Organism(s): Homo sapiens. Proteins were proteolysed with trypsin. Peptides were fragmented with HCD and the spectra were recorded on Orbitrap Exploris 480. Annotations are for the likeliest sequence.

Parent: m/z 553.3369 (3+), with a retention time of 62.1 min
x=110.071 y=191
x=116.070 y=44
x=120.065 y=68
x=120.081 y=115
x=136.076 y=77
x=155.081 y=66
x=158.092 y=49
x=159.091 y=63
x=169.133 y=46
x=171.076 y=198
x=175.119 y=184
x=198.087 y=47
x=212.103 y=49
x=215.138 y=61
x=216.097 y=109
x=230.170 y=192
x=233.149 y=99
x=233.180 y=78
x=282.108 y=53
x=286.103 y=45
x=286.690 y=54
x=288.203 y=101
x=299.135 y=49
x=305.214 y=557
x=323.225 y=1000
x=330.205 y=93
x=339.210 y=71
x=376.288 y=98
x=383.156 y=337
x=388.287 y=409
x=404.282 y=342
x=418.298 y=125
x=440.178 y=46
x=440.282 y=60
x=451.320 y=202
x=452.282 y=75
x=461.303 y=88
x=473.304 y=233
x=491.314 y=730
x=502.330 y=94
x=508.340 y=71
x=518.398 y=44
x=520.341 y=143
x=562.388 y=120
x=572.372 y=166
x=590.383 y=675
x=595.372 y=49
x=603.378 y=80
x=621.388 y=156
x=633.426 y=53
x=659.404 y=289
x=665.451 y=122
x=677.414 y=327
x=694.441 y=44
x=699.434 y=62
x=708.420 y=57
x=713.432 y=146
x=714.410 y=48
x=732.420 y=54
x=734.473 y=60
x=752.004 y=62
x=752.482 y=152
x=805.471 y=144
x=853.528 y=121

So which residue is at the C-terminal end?
Threonine, written T.

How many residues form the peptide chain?
Number of residues: 10.

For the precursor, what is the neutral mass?
1656.989 Da, which is the difference m/z − 1.00728 multiplied by 3.

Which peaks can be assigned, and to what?
y1 120.07, int(SQ-H2O) 198.09, y2-H2O 215.14, int(SQ) 216.10, y2 233.15, intact tag 305.21, a1 376.29, b1 404.28, b2-H2O 473.30, b2 491.31, int(SK[TMTpro]-H2O) 502.33, int(SK[TMTpro]) 520.34, a3 562.39, b3-H2O 572.37, b3 590.38, int(TSK[TMTpro]-H2O) 603.38, int(TSK[TMTpro]) 621.39, int(SK[TMTpro]L) 633.43, b4-H2O 659.40, y3 665.45, b4 677.41, b8 2+ 713.43, y4-H2O 734.47, y4 752.48, b5 805.47, y5 853.53

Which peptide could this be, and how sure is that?
[TMTpro]-VSVSQTSK[TMTpro]LT
Confidence: 0.99

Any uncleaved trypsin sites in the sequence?
The missed-cleavage count is 1, with no cut after K8.

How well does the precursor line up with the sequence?
theoretical_mz=553.3375; error=-1.1 ppm.